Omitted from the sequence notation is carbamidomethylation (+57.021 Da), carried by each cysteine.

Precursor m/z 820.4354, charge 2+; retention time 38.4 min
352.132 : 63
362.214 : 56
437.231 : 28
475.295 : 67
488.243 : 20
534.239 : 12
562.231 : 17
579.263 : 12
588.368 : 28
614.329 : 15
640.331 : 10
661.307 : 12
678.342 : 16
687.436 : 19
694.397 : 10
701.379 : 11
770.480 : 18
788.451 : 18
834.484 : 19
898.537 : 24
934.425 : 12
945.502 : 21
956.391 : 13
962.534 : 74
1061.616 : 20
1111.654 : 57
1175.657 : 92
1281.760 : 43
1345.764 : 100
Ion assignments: 475.30 [y5], 588.37 [y6 +I], 687.44 [y7 +V], 834.48 [y8 +M[+15.9949]], 962.53 [y9 +Q], 1061.62 [y10 +V], 1175.66 [y11 +N], 1345.76 [y13 +GL], 352.13 [b3 +FM[+15.9949]G], 579.26 [b5 +LN], 678.34 [b6 +V], 770.48 [y8-CH4SO], 898.54 [y9-CH4SO], 945.50 [y9-NH3], 1111.65 [y11-CH4SO], 1281.76 [y13-CH4SO], 562.23 [b5-NH3], 661.31 [b6-NH3]
Assignment: FM[+15.9949]GLNVQM[+15.9949]VILGTGK, probability 99%
Intensity explained: 77%
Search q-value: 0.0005
Observed mass: 1638.856 Da
Residues the ladder does not order: F1-M2, L11-K15

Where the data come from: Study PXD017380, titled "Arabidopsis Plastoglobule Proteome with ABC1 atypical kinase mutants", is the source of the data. Organism of origin: Arabidopsis thaliana. The sample: strain: Col-0; time: 2.5 weeks growth; medium: soil, 16 hour photoperiod. The peptides come from proteins digested with trypsin. MS/MS acquired on Q Exactive.